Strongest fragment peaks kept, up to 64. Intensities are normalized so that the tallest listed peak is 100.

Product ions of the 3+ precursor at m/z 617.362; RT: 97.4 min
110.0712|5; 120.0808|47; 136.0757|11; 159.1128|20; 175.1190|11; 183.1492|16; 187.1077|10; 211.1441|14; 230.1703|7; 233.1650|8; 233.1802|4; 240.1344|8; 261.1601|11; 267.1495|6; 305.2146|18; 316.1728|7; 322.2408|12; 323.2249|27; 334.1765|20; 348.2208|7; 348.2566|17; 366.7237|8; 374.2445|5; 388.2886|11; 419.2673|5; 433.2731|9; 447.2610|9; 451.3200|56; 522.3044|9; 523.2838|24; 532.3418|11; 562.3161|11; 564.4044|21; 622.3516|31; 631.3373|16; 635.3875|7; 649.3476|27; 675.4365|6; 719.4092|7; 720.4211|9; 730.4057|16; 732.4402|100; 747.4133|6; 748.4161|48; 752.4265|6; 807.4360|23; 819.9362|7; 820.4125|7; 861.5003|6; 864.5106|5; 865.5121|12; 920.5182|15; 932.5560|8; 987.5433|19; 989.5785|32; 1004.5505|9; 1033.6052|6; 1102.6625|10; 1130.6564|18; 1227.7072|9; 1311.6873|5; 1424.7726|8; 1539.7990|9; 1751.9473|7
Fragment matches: [(175.1190, "y1"), (522.3044, "y4"), (635.3875, "y5"), (732.4402, "y6"), (366.7237, "y6++"), (932.5560, "y8"), (989.5785, "y9"), (1102.6625, "y10"), (433.2731, "b1"), (562.3161, "b2"), (649.3476, "b3"), (748.4161, "b4"), (861.5003, "b5"), (631.3373, "b3-H2O"), (730.4057, "b4-H2O"), (987.5433, "b7-H2O"), (720.4211, "a4"), (120.0808, "immonium F"), (305.2146, "intact tag")]
Rank 1: [TMTpro]-QESVLGSIPLLSFR
Reliability: 99%
Modified residues: a TMTpro tag on the N-terminus | Calculated monoisotopic mass: 1849.0634 Da | Explained intensity: 43% | Bond coverage: 10 of 13 | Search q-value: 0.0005 | Protein's organism: Rattus norvegicus | Residues the ladder does not order: S7-I8, L11-F13

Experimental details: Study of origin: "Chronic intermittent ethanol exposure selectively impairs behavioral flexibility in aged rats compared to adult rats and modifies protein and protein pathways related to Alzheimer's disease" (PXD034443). Origin (species): Rattus norvegicus. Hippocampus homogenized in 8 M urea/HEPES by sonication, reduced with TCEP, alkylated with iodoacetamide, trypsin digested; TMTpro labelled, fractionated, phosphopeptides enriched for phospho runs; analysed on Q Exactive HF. Experimental condition: material: hippocampus; time: aged (70 weeks old at start); tmt mix: ethanol gavage and water gavage rats; fraction: 5. Digestion: trypsin. Mass spectrometer: Q Exactive HF.